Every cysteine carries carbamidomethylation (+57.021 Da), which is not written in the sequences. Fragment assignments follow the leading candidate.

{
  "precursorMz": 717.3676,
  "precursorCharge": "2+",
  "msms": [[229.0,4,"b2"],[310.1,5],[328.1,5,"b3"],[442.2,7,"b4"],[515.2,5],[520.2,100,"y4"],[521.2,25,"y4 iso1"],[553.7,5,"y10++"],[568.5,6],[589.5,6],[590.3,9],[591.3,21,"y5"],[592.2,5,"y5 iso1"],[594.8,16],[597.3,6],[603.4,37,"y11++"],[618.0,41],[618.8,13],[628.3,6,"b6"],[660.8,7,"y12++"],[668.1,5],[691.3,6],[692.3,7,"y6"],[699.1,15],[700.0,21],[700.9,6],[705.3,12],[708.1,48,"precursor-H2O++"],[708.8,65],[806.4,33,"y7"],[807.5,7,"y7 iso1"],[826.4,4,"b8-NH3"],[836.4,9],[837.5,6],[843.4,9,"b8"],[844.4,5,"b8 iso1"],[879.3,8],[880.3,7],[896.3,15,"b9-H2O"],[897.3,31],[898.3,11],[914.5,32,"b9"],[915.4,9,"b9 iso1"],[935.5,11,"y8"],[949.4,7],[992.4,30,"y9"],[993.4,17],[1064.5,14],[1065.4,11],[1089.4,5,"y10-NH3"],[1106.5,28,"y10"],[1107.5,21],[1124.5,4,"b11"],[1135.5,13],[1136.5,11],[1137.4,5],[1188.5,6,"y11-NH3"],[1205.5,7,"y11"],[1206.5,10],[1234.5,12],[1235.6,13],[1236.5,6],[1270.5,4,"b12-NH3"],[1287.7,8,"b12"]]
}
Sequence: IDVNGENTAPLYK (very high)
Elemental formula: C63H100N16O22
Calculated mass: 1432.7198 Da
Precursor error: +0.6 ppm
Explained intensity: 52%
Bond coverage: 11 of 12
From protein: Glutathione peroxidase (KP509_32G038600, A0A8T2QUQ0)
Position in protein: 166-178
Neutral mass: 1432.721 Da

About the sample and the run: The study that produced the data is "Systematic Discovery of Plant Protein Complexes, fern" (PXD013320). Origin (species): Ceratopteris richardii. Enzyme: trypsin. What were the spectra measured on? Orbitrap Fusion. MS2 resolution: low (0.5 m/z tolerance).